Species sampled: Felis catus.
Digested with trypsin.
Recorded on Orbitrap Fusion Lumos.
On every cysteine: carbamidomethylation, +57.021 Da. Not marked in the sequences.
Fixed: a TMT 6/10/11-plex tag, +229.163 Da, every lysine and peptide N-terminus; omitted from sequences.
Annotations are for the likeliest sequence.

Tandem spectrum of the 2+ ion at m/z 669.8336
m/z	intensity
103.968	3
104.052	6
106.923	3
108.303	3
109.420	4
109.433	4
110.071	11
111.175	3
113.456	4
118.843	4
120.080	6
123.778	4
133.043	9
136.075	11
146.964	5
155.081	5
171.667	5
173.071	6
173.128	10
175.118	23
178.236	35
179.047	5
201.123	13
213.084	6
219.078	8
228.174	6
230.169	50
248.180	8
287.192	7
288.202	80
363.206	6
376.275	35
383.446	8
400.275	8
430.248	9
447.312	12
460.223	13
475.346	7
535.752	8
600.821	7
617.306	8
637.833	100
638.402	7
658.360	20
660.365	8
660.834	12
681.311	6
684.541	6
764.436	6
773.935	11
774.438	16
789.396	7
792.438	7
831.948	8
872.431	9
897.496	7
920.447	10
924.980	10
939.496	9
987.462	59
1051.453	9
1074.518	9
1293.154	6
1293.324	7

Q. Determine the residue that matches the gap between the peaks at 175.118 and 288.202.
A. Gap 113.084: leucine or isoleucine (L/I), residue mass 113.084.

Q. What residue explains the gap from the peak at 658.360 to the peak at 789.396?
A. The spacing comes out at 131.036. That corresponds to methionine (M), residue mass 131.040.

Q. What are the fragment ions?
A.
175.118,y1
288.202,y2
681.311,y5
430.248,b2
658.360,b4
789.396,b5
1051.453,b7
617.306,y5-CH4SO
872.431,b6-CH4SO
987.462,b7-CH4SO
637.833,parent-CH4SO(2+)
660.834,parent-H2O(2+)
104.052,imm. M
230.169,intact tag

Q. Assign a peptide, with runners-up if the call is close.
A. AEIDMM[+15.9949]DIR 90%; AEIDM[+15.9949]MDIR 5%

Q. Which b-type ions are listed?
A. b2, b4, b5 and b7.

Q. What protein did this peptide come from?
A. Annexin (ANXA5, A0ABI7ZFW7), residues 297 to 305.